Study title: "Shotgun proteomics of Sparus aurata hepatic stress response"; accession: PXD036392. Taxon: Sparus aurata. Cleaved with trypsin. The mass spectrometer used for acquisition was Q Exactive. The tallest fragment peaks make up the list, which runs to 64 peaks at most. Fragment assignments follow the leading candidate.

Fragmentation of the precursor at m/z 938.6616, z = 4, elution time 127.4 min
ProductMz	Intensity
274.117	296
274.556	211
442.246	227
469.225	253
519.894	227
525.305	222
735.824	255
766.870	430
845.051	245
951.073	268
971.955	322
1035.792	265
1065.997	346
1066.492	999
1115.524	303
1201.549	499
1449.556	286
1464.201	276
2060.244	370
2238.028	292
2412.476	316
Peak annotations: {"y13²⁺": 766.870, "y16²⁺ +SWH": 971.955, "y18²⁺ +ST": 1065.997, "y19²⁺ +V": 1115.524, "y21²⁺ +GD": 1201.549}
Candidates, best first:
- STSWADETDDLEGDVSTSWHTEEDSFRAPPIDR	60%
Measured neutral mass: 3750.617 Da